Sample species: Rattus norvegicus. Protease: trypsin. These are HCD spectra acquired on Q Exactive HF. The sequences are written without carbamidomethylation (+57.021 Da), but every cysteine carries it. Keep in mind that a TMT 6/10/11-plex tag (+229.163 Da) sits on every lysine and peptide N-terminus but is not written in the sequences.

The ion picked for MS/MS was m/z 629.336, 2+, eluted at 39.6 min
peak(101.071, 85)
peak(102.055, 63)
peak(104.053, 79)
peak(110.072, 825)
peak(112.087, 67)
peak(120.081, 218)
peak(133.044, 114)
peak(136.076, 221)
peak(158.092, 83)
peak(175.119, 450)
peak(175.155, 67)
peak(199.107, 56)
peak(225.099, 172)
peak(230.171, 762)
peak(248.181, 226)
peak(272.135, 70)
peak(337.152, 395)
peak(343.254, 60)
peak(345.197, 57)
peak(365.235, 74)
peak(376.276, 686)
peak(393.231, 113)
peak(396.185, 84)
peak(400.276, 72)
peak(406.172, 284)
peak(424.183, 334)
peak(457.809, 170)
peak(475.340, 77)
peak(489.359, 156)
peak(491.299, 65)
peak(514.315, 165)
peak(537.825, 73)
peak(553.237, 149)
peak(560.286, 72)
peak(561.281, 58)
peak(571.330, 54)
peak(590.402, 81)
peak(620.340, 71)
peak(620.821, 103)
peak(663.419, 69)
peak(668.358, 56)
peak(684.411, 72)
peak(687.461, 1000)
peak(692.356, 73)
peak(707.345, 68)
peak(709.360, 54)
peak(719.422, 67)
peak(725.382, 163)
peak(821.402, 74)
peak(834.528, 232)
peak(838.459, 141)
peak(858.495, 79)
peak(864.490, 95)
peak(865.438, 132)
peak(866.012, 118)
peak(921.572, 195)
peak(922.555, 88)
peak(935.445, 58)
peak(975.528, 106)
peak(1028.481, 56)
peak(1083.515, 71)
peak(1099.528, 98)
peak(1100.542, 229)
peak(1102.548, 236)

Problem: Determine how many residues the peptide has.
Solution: The peptide is 8 residues long.

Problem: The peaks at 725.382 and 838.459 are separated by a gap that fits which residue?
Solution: Measured gap 113.077 versus residue mass 113.084: a match to leucine or isoleucine (L/I).

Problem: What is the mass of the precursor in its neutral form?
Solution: That works out to 1256.657 Da: (m/z − 1.00728) × 2.

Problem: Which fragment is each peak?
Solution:
175.119 → y(1) +R
865.438 → y(7)
393.231 → b(1) +Y
668.358 → b(3) +FQ
725.382 → b(4) +G
838.459 → b(5) +L
158.092 → y(1)-NH3
272.135 → y(2)-NH3
365.235 → a(1)
620.340 → parent-H2O 2+
620.821 → parent-NH3 2+
101.071 → imm. Q
104.053 → imm. M
112.087 → imm. R-NH3
120.081 → imm. F
136.076 → imm. Y
230.171 → cleaved tag

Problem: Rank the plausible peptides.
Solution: YFQGLMNR
Conf.: 99%
Runners-up: none found

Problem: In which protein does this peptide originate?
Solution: Hermansky-Pudlak syndrome 5 protein homolog (Saa4, Q7TMC3), residues 782 to 789.

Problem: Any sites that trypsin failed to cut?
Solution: Missed cleavages: none.

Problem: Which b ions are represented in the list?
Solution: b1, b3, b4 and b5.